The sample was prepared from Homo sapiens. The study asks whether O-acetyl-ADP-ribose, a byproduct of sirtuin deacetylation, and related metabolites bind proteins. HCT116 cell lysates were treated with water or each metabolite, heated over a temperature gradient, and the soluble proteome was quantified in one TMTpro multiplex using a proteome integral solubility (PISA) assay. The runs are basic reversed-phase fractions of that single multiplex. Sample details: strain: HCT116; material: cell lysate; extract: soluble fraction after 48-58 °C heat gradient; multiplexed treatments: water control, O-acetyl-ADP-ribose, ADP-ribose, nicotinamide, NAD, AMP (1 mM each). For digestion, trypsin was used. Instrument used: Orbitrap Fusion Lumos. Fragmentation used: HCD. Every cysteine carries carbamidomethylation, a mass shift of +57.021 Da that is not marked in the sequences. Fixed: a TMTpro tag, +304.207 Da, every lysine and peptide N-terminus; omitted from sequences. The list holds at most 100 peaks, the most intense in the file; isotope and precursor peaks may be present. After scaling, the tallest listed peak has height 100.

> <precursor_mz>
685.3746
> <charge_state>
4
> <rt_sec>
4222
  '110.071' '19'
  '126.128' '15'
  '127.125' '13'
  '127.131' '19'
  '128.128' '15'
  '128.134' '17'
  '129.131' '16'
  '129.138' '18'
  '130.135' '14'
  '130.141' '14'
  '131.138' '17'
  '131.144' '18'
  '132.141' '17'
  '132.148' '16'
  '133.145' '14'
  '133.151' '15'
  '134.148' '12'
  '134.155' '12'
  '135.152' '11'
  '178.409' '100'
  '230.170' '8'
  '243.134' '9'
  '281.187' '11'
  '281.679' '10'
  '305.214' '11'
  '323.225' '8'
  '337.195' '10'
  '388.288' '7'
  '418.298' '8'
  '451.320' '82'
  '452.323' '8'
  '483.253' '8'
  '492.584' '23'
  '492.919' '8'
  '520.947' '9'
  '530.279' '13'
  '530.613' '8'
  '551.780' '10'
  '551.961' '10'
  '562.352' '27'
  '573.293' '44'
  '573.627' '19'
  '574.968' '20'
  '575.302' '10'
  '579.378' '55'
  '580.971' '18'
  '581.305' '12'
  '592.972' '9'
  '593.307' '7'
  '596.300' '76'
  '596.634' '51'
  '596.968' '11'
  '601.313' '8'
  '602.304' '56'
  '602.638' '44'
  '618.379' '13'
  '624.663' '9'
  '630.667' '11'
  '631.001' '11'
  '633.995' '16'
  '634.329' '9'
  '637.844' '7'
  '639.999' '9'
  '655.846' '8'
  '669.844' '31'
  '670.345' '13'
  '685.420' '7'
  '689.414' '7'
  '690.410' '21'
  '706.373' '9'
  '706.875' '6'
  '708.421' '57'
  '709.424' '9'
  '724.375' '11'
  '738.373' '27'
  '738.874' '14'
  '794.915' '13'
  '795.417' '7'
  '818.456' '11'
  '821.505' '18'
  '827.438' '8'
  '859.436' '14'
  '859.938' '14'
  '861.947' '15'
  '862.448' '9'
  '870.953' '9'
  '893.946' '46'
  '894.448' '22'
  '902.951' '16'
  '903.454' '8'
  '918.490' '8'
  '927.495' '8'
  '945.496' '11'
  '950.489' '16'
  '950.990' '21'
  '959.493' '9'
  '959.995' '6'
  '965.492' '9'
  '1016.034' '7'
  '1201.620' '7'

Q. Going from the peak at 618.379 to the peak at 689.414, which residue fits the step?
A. The gap amounts to 71.035; the matching residue is alanine (A) at residue mass 71.037.

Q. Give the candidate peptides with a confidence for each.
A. LAEAEM(ox)HVHHLESLLEQK
Confidence in the match: confident

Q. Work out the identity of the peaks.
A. y1 451.32, y3 708.42, b13 3+ 602.30, y2 579.38, b13-H2O 2+ 893.95, b13 3+ isotope 602.64, b12 3+ 573.29, b9 2+ 669.84, b10 2+ 738.37, y2-NH3 562.35, b10 3+ 492.58, b13-H2O 2+ isotope 894.45, y3-H2O 690.41, b14-H2O 2+ isotope 950.99, b12 3+ isotope 573.63, reporter ion 127.13, Imm-H 110.07, y4 821.51, reporter ion 131.14, reporter ion 129.14, reporter ion 131.14, reporter ion 128.13, reporter ion 132.14, b14-H2O 2+ 950.49, reporter ion 132.15, b13 2+ 902.95, reporter ion 129.13, reporter ion 128.13, reporter ion 126.13, reporter ion 133.15, b10 2+ isotope 738.87, reporter ion 130.14, b12 2+ isotope 859.94, b12 2+ 859.44, reporter ion 130.14, reporter ion 133.15, b9 2+ isotope 670.35, b11 2+ 794.92, b11 3+ 530.28, reporter ion 127.13, b3 618.38, reporter ion 134.16, reporter ion 134.15, b5 818.46, cleaved tag 305.21, reporter ion 135.15, y2-NH3 2+ 281.68, b7 2+ 551.78, b14 2+ 959.49, y3 isotope 709.42, b6 965.49, b14 3+ 640.00, LE internal 243.13, y1 isotope 452.32, b13 2+ isotope 903.45, b1 418.30, b10 3+ isotope 492.92, b11 3+ isotope 530.61, b8 2+ 601.31, b11 2+ isotope 795.42, b15 2+ 1016.03, b4 689.41, b8 1201.62, b14 2+ isotope 960.00